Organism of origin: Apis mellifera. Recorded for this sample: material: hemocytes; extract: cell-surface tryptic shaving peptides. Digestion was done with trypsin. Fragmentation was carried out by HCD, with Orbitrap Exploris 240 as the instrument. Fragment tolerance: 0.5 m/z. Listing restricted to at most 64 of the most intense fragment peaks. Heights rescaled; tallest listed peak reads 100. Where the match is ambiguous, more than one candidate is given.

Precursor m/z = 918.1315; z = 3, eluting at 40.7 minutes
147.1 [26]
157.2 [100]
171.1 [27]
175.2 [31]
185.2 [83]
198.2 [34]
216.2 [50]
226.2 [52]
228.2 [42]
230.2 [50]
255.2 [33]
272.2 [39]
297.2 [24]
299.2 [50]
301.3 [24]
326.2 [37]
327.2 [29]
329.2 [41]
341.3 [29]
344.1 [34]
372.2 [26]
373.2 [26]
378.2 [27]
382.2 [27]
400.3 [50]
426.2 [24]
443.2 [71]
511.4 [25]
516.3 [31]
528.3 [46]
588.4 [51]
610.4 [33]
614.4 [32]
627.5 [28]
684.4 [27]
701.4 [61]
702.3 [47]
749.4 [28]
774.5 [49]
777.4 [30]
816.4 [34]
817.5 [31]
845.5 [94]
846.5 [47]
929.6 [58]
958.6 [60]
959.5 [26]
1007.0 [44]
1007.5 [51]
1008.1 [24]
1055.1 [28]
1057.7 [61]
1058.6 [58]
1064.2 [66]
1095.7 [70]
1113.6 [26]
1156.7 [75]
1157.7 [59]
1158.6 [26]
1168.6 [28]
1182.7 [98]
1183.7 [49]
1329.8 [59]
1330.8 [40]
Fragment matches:
157.2  a(2) or y(1)-H2O
1182.7  y(10)
845.5  y(7)
185.2  b(2)
1095.7  y(9)
958.6  y(8)
1329.8  y(11)
588.4  y(5)
299.2  b(3)
400.3  b(4)
1183.7  y(10) iso1
774.5  y(6)
846.5  y(7) iso1
528.3  b(5)
1007.0  y(18)++
1330.8  y(11) iso1
272.2  y(2)
610.4  b(6)-NH3
175.2  y(1)
777.4  y(13)++
627.5  b(6)
382.2  b(4)-H2O
372.2  a(4)
959.5  y(8) iso1
511.4  b(5)-NH3
Candidates, best first:
  ALNTQVIGVSTDSHFSHLAWTNTPR (confident, 99%)
Mass error: -0.1 ppm
Protein's organism: Apis mellifera
Observed mass: 2751.373 Da
Order taken from the database: A1-L2, G8-D12, S13-H14, T21-T23